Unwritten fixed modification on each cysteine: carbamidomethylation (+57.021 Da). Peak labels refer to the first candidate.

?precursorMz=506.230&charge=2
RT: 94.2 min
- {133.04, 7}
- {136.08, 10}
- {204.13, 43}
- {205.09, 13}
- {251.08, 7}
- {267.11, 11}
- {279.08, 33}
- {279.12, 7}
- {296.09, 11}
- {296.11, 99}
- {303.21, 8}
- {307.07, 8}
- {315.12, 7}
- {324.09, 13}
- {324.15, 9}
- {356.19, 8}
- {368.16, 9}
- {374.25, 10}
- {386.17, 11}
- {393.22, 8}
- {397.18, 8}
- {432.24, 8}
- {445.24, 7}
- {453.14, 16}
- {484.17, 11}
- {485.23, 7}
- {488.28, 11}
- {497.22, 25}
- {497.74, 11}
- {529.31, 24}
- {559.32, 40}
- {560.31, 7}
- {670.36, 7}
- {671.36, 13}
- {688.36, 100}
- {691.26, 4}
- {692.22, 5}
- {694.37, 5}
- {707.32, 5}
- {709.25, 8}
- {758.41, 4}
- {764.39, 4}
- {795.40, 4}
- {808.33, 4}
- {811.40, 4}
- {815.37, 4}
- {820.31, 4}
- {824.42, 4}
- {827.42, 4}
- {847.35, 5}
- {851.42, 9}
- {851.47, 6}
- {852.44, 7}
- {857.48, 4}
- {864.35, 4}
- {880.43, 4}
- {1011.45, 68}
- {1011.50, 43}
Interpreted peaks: 133.04 a1, 136.08 Imm-Y, 204.13 y2, 296.11 a2, 356.19 int(ANAV), 453.14 b3, 488.28 y5, 497.22 precursor-H2O++, 559.32 y6, 670.36 y7-H2O, 688.36 y7, 692.22 b6-NH3, 709.25 b6, 808.33 b7, 847.35 b8-H2O, 851.42 y8, 1011.45 precursor
Peptide: CYEANAVGK (99%)
PTMs: only the fixed ones
Chemical formula: C42H66N12O15S
Calculated mass: 1010.4491 Da
Share of listed intensity explained: 56%
Bonds covered: 6 of 8
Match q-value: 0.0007
Order taken from the database: N5-A6, G8-K9

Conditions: Experimental condition: organism: Helicobacter pylori. Proteins were digested with trypsin.